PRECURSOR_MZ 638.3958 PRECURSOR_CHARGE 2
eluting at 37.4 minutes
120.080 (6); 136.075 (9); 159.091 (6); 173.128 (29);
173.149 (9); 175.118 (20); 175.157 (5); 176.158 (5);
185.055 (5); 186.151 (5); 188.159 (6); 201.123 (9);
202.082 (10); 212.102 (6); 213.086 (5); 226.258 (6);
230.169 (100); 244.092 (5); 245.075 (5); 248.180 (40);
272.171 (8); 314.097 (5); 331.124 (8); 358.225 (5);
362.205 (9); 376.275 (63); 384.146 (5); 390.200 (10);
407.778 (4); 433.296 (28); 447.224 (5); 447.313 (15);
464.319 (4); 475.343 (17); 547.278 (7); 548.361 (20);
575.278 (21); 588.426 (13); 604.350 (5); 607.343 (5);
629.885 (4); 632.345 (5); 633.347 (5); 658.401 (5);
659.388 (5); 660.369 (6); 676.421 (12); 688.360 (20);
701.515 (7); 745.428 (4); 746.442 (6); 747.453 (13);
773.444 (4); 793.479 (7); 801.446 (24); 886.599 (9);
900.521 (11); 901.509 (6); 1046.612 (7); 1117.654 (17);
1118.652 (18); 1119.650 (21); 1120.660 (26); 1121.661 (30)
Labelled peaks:
ion	m/z
y1	376.275
y2	475.343
y3	588.426
y4	701.515
y6	886.599
b1	390.200
b2	447.224
b3	575.278
b4	688.360
b5	801.446
b6	900.521
a1	362.205
a3	547.278
a4	660.369
p-17^2	629.885
whole tag	230.169
Likeliest peptide: (+229.16)-C(+57.02)GQILVK(+229.16)
Confidence in the match: very strong
Modifications: a TMT 6/10/11-plex tag on the N-terminus, carbamidomethylation on C1 and a TMT 6/10/11-plex tag on K7
Molecular formula: C51[13C]8H104N12[15N]2O14S
Theoretical neutral mass: 1274.7786 Da
Intensity explained: 40%
Bond coverage: 6 of 6
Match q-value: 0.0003
From protein: Zinc finger and BTB domain-containing protein 1 (ZBTB1, Q9Y2K1)
Species: Homo sapiens

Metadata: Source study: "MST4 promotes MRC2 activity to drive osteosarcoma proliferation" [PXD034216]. The sample comes from Homo sapiens. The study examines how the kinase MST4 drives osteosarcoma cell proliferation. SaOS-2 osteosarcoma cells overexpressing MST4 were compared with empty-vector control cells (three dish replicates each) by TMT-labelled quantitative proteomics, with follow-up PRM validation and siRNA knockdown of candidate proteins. Recorded for this sample: strain: SaOS-2; material: osteosarcoma cells; tmt mix: MST4 overexpression and empty vector control, three replicates each. Proteolysis: trypsin. Spectra from Orbitrap Fusion, fragmentation method HCD.